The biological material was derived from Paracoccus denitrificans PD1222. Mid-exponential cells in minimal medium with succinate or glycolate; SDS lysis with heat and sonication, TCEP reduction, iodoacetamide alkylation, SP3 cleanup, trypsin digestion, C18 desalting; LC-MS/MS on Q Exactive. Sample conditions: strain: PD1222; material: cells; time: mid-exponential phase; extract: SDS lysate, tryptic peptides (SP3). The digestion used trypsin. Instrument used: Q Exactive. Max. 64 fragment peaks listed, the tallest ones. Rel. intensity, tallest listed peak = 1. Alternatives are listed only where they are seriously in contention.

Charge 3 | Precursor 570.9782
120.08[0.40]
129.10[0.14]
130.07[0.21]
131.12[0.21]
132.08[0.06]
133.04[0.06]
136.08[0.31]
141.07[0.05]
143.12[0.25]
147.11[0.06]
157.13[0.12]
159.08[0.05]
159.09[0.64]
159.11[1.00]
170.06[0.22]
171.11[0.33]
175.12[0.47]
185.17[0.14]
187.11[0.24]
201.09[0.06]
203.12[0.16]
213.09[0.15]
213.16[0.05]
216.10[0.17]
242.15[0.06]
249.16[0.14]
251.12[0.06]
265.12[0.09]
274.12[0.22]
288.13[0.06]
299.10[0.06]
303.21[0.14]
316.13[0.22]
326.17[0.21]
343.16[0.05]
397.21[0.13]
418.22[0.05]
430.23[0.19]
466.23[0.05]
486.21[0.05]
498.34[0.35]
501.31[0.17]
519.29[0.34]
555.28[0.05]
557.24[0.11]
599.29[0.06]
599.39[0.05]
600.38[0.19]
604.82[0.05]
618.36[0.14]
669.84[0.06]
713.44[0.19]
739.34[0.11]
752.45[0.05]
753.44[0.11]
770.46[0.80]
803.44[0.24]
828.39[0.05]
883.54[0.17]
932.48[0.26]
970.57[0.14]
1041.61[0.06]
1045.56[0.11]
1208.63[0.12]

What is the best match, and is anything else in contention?
IC[+57.0215]PDLASAIGNTPLIR, almost certain

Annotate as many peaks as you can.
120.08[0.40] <n/a>
129.10[0.14] <n/a>
130.07[0.21] <n/a>
131.12[0.21] <n/a>
132.08[0.06] <n/a>
133.04[0.06] <immonium C(cam)>
136.08[0.31] <n/a>
141.07[0.05] <n/a>
143.12[0.25] <n/a>
147.11[0.06] <n/a>
157.13[0.12] <n/a>
159.08[0.05] <n/a>
159.09[0.64] <n/a>
159.11[1.00] <n/a>
170.06[0.22] <n/a>
171.11[0.33] <n/a>
175.12[0.47] <y1>
185.17[0.14] <n/a>
187.11[0.24] <n/a>
201.09[0.06] <n/a>
203.12[0.16] <n/a>
213.09[0.15] <n/a>
213.16[0.05] <n/a>
216.10[0.17] <n/a>
242.15[0.06] <int. AIG>
249.16[0.14] <n/a>
251.12[0.06] <n/a>
265.12[0.09] <n/a>
274.12[0.22] <b2>
288.13[0.06] <n/a>
299.10[0.06] <n/a>
303.21[0.14] <n/a>
316.13[0.22] <n/a>
326.17[0.21] <int. PDL>
343.16[0.05] <n/a>
397.21[0.13] <int. PDLA>
418.22[0.05] <n/a>
430.23[0.19] <n/a>
466.23[0.05] <n/a>
486.21[0.05] <b4>
498.34[0.35] <y4>
501.31[0.17] <n/a>
519.29[0.34] <n/a>
555.28[0.05] <int. PDLASA>
557.24[0.11] <n/a>
599.29[0.06] <b5>
599.39[0.05] <y5>
600.38[0.19] <n/a>
604.82[0.05] <n/a>
618.36[0.14] <n/a>
669.84[0.06] <n/a>
713.44[0.19] <y6>
739.34[0.11] <b7-H2O>
752.45[0.05] <y7-H2O>
753.44[0.11] <y7-NH3>
770.46[0.80] <y7>
803.44[0.24] <n/a>
828.39[0.05] <b8>
883.54[0.17] <y8>
932.48[0.26] <n/a>
970.57[0.14] <n/a>
1041.61[0.06] <y10>
1045.56[0.11] <n/a>
1208.63[0.12] <n/a>
Probably co-isolated: SVWEYLENAVSEKR/3 at m/z 570.62, with b2 = 187.11; y2 = 303.21; y4 = 519.29; y5 = 618.36; y7 = 803.44; y8 = 932.48; y9 = 1045.56; y10 = 1208.63